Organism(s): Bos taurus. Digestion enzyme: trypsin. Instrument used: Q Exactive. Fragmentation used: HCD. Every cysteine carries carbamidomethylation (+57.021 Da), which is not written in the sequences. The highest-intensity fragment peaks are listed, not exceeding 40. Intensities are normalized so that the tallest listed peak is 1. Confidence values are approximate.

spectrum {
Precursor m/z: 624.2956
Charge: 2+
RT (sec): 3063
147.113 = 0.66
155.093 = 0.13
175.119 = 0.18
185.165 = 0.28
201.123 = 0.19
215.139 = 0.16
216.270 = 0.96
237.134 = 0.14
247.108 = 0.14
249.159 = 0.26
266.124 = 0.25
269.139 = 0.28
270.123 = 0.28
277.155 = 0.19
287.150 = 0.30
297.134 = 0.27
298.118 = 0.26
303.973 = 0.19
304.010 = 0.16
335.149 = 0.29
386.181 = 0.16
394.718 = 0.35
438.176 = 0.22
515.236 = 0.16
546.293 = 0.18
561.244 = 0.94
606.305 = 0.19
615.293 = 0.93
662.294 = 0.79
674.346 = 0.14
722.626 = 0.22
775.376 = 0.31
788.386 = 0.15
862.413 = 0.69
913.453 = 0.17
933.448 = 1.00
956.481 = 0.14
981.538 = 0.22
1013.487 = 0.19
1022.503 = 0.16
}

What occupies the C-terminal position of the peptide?
R (arginine).

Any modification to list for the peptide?
Negative.

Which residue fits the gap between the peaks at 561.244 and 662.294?
Delta = 101.050; match: threonine (T) (residue mass 101.048).

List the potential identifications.
QWASLTPECR
How sure: high

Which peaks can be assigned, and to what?
ion	m/z
y(1)	175.12
int. SL	201.12
int. LT	215.14
a(2)	287.15
b(2)-H2O	297.13
b(2)-NH3	298.12
y(2)	335.15
b(3)	386.18
y(4)	561.24
prec-H2O++	615.29
y(5)	662.29
y(6)	775.38
y(7)	862.41
y(8)	933.45

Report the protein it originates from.
Proteasome adapter and scaffold protein ECM29 (ECPAS, A0A3Q1MHX1), residues 1818 to 1827.